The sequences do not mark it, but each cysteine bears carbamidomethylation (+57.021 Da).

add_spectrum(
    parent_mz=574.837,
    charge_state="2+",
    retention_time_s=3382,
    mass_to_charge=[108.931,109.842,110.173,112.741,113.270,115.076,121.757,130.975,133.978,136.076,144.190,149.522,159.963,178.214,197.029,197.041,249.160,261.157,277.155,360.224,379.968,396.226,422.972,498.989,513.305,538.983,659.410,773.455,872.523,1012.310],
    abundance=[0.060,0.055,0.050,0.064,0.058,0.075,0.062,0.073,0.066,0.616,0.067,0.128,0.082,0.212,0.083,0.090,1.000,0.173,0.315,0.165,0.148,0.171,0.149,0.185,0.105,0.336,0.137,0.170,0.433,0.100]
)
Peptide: YIVNVSLVNK [confident, 99%]
Mods: none
Theoretical neutral mass: 1147.6601 Da
Bonds covered: 5 of 9
Organism: Plasmodium berghei
Precursor neutral mass: 1147.659 Da
Annotation: {"a(2)": 249.160, "imm(Y)": 136.076, "y(8)": 872.523, "b(2)": 277.155, "y(2)": 261.157, "y(7)": 773.455, "y(3)": 360.224, "y(6)": 659.410}

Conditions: Origin (species): Plasmodium berghei ANKA. The sample: strain: ANKA. Cleavage enzyme: trypsin. The measurements were made on Orbitrap Fusion Lumos.